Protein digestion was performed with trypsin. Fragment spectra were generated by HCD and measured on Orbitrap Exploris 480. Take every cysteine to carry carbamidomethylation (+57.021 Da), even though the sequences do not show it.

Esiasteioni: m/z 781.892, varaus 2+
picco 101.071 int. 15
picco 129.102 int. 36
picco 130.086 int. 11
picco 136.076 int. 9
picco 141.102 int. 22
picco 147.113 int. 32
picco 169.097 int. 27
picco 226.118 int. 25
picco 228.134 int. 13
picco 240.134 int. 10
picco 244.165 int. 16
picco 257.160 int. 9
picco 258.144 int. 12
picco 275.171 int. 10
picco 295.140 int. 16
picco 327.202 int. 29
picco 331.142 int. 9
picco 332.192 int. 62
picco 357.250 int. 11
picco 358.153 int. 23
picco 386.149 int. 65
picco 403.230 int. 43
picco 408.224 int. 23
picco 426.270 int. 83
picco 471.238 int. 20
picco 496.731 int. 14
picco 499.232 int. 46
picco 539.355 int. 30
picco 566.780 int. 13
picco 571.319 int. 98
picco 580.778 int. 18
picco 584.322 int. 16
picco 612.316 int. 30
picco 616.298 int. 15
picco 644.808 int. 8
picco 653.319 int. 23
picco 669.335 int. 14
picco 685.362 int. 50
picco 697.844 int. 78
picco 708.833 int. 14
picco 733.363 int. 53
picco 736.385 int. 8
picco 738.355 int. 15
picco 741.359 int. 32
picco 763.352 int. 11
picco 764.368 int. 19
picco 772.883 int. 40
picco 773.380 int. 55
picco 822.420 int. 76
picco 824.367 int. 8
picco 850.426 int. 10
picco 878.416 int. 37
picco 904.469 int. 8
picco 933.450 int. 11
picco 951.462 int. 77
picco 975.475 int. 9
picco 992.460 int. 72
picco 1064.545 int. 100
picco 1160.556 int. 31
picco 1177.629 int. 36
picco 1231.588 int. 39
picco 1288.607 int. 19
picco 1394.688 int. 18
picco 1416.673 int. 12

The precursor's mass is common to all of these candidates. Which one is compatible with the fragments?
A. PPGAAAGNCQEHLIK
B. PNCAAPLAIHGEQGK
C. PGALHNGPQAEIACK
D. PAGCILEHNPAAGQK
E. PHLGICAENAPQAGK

Option D. Count of matched b and y ions: 4 for A, 7 for B, 6 for C, 31 for D and 15 for E.

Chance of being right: 0.99
Identified fragments:
| m/z | ion |
|---|---|
| 101.071 | Imm-Q |
| 129.102 | y1-H2O |
| 130.086 | y1-NH3 |
| 141.102 | a2 |
| 147.113 | y1 |
| 169.097 | b2 |
| 226.118 | b3 |
| 240.134 | internal PAA |
| 257.160 | y2-H2O |
| 258.144 | y2-NH3 |
| 275.171 | y2 |
| 331.142 | internal GCI |
| 332.192 | y3 |
| 358.153 | a4 |
| 386.149 | b4 |
| 403.230 | y4 |
| 471.238 | a5 |
| 496.731 | b9²⁺ |
| 499.232 | b5 |
| 571.319 | y6 |
| 580.778 | b11²⁺ |
| 584.322 | a6 |
| 612.316 | b6 |
| 616.298 | b12²⁺ |
| 644.808 | b13²⁺ |
| 669.335 | y12²⁺ |
| 685.362 | y7 |
| 697.844 | y13²⁺ |
| 708.833 | b14²⁺ |
| 733.363 | y14²⁺ |
| 741.359 | b7 |
| 772.883 | p-H2O²⁺ |
| 773.380 | p-NH3²⁺ |
| 822.420 | y8 |
| 850.426 | a8 |
| 878.416 | b8 |
| 933.450 | y9-H2O |
| 951.462 | y9 |
| 992.460 | b9 |
| 1064.545 | y10 |
| 1160.556 | b11 |
| 1177.629 | y11 |
| 1231.588 | b12 |
| 1288.607 | b13 |
| 1394.688 | y13 |
| 1416.673 | b14 |